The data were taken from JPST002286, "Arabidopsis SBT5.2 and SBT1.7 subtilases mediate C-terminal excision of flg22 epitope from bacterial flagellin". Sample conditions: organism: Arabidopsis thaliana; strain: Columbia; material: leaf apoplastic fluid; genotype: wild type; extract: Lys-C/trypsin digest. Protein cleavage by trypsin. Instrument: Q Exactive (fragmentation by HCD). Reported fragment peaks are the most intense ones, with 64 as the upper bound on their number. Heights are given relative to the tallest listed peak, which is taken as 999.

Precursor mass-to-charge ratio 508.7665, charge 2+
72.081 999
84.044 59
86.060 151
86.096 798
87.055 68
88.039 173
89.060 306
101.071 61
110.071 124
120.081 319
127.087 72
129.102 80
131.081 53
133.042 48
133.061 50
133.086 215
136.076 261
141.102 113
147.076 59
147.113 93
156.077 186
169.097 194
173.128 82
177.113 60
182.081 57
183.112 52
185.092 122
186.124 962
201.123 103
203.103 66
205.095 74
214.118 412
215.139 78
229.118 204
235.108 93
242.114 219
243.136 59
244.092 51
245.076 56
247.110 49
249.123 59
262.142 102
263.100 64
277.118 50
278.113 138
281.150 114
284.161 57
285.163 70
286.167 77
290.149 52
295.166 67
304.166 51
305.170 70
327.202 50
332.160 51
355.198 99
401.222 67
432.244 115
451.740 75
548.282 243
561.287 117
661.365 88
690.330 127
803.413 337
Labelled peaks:
147.113,y1 +K
262.142,y2 +D
432.244,y4 +GL
561.287,y5 +E
281.150,y5^2
690.330,y6 +E
803.413,y7 +L
451.740,y8^2 +V
214.118,b2 +NV
327.202,b3 +L
129.102,y1-H2O
87.055,a1
186.124,a2
201.123,internal LD-CO
215.139,internal LE-CO
229.118,internal LD
243.136,internal LE
72.081,immonium V
84.044,immonium E-H2O
86.096,immonium L/I
88.039,immonium D
Rank 1: NVLEEGLDK, 0.99
Chemical formula: C43H73N11O17; Share of listed intensity explained: 53%; Bonds covered: 7 of 8; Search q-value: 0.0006; Precursor neutral mass: 1015.518 Da; Residues the ladder does not order: G6-L7